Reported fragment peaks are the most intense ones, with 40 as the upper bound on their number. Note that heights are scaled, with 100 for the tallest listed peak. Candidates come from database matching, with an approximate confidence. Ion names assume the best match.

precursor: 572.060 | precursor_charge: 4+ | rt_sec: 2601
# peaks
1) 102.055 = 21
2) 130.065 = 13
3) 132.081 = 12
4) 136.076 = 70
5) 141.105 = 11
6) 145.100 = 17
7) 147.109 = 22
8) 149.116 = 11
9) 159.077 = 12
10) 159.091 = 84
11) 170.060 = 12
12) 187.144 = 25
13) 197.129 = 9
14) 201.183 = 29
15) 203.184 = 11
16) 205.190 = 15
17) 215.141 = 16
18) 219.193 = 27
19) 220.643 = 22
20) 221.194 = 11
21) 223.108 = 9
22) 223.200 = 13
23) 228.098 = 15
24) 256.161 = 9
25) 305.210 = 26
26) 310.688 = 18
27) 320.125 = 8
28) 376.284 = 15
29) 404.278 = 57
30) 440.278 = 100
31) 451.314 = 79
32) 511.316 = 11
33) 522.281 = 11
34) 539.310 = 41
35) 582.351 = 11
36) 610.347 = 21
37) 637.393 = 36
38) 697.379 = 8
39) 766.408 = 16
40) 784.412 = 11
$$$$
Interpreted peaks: 451.314 -> y1, 637.393 -> y2, 539.310 -> b2, 610.347 -> b3, 697.379 -> b4, 784.412 -> b5, 310.688 -> y2-NH3++, 440.278 -> a1, 511.316 -> a2, 582.351 -> a3, 159.077 -> int(AS), 102.055 -> immonium E, 136.076 -> immonium Y, 159.091 -> immonium W, 305.210 -> cleaved tag
Putative IDs:
  [+304.2054]-YAASSYLTLTGSEWK[+304.2054], fairly high, 90%
Modified residues: an iTRAQ 8-plex tag on the N-terminus and an iTRAQ 8-plex tag on K15; Elemental formula: C91[13C]14H161N23[15N]2O31; Bonds covered: 6 of 14; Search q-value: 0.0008

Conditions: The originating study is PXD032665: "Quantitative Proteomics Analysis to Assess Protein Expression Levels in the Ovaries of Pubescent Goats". The biological material was derived from Capra hircus. Experimental condition: strain: Anhui white goat; material: ovary; itraq mix: prepubertal and pubertal ovaries. Digestion was done with trypsin. These spectra were measured on Q Exactive HF.